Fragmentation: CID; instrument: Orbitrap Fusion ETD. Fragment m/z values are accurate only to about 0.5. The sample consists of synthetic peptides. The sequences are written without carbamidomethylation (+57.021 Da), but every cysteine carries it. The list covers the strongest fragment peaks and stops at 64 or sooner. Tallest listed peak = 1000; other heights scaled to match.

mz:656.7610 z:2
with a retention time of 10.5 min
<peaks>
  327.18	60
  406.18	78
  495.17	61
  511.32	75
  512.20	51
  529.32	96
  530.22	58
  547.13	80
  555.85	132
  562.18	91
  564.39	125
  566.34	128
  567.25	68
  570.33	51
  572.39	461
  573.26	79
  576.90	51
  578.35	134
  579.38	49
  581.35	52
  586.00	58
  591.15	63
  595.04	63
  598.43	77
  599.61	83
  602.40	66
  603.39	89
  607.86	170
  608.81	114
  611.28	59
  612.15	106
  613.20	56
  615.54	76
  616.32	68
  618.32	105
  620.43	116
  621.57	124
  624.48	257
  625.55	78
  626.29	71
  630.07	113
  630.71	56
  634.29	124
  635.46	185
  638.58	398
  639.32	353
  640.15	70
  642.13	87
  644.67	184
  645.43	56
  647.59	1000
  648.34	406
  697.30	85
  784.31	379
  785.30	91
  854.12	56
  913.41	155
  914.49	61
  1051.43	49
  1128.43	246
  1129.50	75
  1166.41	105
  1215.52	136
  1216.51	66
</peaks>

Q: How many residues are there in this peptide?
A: Its length is 12 residues.

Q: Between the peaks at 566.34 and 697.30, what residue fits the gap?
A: Subtraction gives 130.96, which matches the residue mass of methionine (M) (131.04).

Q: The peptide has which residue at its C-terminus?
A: Lysine [K].

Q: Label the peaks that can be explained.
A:
406.18 y4
511.32 b5-H2O
529.32 b5
555.85 y10-H2O++
566.34 y5
616.32 b6
647.59 precursor-H2O++
697.30 y6
784.31 y7
785.30 y7 isotope
913.41 y8
914.49 y8 isotope
1051.43 b10
1128.43 y10
1129.50 y10 isotope
1166.41 b11
1215.52 y11
1216.51 y11 isotope

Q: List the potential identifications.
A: PSSQESMCSGDK [99%]

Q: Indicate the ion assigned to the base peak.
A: m/z 647.59 = precursor-H2O++; the whole peptide after loss of water.

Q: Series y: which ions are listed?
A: y4, y5, y6, y7, y8, y10 and y11.

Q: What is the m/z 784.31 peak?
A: m/z 784.31 corresponds to y7, i.e. the last 7 residues (SMCSGDK), charge 1+.

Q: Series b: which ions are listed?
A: b5, b6, b10 and b11.